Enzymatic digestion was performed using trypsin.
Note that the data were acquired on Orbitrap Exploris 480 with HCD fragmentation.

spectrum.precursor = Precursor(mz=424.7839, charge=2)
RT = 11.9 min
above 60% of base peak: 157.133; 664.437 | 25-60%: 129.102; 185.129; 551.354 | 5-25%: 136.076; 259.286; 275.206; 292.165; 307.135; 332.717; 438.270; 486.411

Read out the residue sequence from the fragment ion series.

Precursor m/z = 424.7839, charge = 2+, neutral mass = 847.553 Da.

Start at 19.018 (water plus a proton) and follow the y series from the C-terminus:
y2 275.206: +256.188 = a mass that would fit K + K
y3 438.270: +163.064 = Y
y4 551.354: +113.084 = L/I
y5 664.437: +113.083 = L/I
What remains between the final y ion and the whole peptide (MH+)? 184.12 = a gap that fits A + L/I (order open)

From these steps alone: {184.12}LLY{256.188}. Each L may be isoleucine.

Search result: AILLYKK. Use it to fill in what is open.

184.12 = AI (calculated 184.121)
256.188 = KK (calculated 256.190)
Total: 847.553 Da calculated, 847.553 Da from the precursor.

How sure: 98%
Explained peaks:
y1-18	129.102
Imm-Y	136.076
a2	157.133
b2	185.129
y2	275.206
internal YK	292.165
y5(2+)	332.717
y3	438.270
y4	551.354
y5	664.437